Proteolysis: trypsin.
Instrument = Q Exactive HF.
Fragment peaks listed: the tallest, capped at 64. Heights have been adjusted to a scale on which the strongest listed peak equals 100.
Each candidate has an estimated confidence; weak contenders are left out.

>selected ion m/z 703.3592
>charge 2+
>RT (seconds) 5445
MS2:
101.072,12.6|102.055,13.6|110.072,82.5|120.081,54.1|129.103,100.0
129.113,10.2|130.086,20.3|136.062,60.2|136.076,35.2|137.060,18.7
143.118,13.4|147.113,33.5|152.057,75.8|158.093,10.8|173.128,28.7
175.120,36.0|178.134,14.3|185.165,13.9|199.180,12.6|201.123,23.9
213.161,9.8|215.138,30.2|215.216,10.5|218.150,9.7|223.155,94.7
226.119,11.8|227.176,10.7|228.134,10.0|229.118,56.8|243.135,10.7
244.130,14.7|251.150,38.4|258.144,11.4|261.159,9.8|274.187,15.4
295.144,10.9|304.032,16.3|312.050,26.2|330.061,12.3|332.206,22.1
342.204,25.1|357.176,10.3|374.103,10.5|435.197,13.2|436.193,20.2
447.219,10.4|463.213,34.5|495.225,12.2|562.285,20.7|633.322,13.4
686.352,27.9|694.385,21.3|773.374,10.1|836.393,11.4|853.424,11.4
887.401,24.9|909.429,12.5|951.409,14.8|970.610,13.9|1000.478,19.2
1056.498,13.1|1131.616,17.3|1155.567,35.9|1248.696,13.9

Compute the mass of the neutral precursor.
1404.704 Da = 2 × (m/z − 1.00728).

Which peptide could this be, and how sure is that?
HIVFFEAVGGSDK
Estimated confidence: very high, 99%

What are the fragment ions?
102.055 → Imm-E
110.072 → Imm-H
120.081 → Imm-F
129.103 → y1-H2O
130.086 → y1-NH3
147.113 → y1
223.155 → a2
228.134 → int AVG
244.130 → y2-H2O
251.150 → b2
332.206 → b3-H2O
357.176 → int EAVG
463.213 → y5
495.225 → int FFEA
562.285 → y6
633.322 → y7
909.429 → y9
1056.498 → y10
1155.567 → y11

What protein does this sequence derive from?
DUF6815 domain-containing protein (HCBAA847_0066, A0AAI8MKN8), residues 5 to 17; the same sequence is also encoded elsewhere (other genes: 1).